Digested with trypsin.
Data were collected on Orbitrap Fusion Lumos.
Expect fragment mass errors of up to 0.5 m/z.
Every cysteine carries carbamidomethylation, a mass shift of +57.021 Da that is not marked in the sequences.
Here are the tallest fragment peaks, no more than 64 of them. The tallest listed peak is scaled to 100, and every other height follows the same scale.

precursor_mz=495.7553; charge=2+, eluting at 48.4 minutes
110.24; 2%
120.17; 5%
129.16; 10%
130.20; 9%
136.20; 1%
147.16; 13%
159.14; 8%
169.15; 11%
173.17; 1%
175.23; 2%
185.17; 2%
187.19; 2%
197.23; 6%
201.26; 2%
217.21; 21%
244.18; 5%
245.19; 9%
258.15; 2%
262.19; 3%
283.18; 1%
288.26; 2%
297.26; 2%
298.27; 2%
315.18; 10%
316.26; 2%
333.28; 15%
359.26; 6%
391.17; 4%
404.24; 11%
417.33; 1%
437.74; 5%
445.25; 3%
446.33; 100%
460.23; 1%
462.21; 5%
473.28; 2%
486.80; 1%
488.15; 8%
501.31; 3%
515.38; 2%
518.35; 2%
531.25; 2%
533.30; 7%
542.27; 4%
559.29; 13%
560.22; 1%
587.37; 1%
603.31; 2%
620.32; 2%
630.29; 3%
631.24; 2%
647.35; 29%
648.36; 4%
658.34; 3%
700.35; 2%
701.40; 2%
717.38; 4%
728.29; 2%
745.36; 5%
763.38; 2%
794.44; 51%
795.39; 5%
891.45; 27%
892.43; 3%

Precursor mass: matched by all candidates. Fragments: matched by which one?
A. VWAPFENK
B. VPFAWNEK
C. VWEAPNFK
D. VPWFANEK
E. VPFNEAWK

Chosen: E (VPFNEAWK).

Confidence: secure, 99%
Peak identities: 147.16 -> y(1) +K; 333.28 -> y(2) +W; 404.24 -> y(3) +A; 533.30 -> y(4) +E; 647.35 -> y(5) +N; 794.44 -> y(6) +F; 891.45 -> y(7) +P; 446.33 -> y(7)²⁺; 197.23 -> b(2) +VP; 587.37 -> b(5) +FNE; 658.34 -> b(6) +A; 129.16 -> y(1)-H2O; 315.18 -> y(2)-H2O; 515.38 -> y(4)-H2O; 169.15 -> a(2); 559.29 -> a(5); 120.17 -> Imm-F; 159.14 -> Imm-W; 648.36 -> y(5) isotope; 795.39 -> y(6) isotope; 892.43 -> y(7) isotope